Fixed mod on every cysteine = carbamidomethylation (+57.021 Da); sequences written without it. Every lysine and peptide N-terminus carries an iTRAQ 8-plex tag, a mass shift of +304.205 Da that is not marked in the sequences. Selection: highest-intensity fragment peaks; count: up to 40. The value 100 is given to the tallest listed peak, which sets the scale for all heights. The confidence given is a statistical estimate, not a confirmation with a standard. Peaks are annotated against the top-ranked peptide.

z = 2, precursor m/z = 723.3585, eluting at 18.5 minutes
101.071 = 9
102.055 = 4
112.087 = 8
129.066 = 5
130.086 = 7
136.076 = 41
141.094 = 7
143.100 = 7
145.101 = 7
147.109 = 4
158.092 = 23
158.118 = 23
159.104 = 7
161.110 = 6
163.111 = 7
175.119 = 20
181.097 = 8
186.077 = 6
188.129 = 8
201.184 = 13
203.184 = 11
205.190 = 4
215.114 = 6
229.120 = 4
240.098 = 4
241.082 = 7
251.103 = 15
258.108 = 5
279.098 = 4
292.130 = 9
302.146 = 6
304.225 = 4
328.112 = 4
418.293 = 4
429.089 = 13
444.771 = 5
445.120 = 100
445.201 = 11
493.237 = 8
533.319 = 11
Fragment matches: imm. Q (101.07); imm. E (102.06); imm. R-17 (112.09); imm. Y (136.08); y1-17 (158.09); y1 (175.12); y2-17 (215.11); y3-17 (302.15); b1 (418.29); y5 (493.24); b2 (533.32)
Possible identities:
  IDYQESSSGR (90%)
Molecular formula: C53[13C]7H96N17[15N]O23; Theoretical neutral mass: 1444.7101 Da; Cleavages seen: 4 of 9; Residues whose order the peaks leave open: Y3-E5, S6-G9

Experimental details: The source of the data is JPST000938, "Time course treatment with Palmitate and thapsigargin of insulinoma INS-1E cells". Source species: Rattus rattus. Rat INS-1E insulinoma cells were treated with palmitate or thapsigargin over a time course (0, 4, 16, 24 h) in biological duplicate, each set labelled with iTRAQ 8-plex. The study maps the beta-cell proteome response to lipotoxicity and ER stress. The sample: material: INS-1E insulinoma cells; strain: INS-1E. The protease used was trypsin. The peptide ions were fragmented by HCD; the mass spectrometer was LTQ Orbitrap Velos.